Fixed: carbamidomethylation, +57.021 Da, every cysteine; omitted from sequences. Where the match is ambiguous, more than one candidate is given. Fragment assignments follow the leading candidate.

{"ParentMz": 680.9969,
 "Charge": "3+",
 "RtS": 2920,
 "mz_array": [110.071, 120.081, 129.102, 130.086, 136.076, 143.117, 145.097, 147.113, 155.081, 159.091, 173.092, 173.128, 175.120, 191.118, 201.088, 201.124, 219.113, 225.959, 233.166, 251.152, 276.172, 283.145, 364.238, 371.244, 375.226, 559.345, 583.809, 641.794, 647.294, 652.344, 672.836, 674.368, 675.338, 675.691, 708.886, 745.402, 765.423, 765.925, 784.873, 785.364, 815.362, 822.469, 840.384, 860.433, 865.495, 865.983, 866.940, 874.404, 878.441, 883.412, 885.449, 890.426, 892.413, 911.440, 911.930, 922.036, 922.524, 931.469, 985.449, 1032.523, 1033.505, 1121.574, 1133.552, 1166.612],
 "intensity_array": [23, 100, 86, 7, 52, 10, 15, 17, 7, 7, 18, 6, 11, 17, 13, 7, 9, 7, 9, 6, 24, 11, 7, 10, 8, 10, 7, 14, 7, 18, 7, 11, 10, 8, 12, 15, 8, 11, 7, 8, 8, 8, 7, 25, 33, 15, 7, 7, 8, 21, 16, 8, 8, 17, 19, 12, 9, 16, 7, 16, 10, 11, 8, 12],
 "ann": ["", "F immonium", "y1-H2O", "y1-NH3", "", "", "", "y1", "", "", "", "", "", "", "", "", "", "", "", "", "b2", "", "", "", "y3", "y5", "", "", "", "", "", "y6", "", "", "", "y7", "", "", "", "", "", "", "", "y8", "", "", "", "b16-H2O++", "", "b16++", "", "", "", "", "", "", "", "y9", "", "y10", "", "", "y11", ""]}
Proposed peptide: FKPPMCFTTADADLAVEK (confidence 99%)
Modified residues: only the fixed ones | Formula: C91H141N21O28S2 | Error: -0.4 ppm | Bond coverage: 11 of 17

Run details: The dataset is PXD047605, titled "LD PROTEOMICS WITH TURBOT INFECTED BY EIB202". Sample origin: Scophthalmus maximus. Sample conditions: material: liver lipid droplets; time: 48 hours post-injection; treatment: PBS injection (control). For digestion, trypsin was used. Fragmentation was carried out by HCD, with Q Exactive HF as the instrument.